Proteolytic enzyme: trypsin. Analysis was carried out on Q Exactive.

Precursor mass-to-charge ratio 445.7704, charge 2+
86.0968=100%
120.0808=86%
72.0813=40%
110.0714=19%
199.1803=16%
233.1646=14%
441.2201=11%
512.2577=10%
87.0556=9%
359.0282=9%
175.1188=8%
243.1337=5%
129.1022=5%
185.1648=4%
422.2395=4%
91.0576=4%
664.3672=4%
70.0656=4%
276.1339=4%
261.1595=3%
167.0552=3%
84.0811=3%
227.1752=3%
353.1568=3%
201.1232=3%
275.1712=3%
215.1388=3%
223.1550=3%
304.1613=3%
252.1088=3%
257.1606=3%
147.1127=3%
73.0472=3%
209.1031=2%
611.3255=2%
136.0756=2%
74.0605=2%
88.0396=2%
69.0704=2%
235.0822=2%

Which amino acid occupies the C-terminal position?
Lysine, symbol K.

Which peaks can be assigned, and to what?
  147.1127 y1 +K
  275.1712 y2 +Q
  422.2395 y3 +F
  664.3672 y5 +EI
  227.1752 b2 +II
  129.1022 y1-H2O
  257.1606 y2-H2O
  199.1803 a2
  215.1388 internal IE-CO
  233.1646 internal IF-CO
  243.1337 internal IE
  261.1595 internal IF
  276.1339 internal FQ
  84.0811 Imm-K-NH3
  86.0968 Imm-L/I
  120.0808 Imm-F

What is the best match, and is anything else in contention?
IIEIFQK
Confidence: 90%
Not ruled out: nothing close

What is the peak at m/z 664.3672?
m/z: 664.3672 | Ion: y5 | Description: the last 5 residues (EIFQK), charge 1+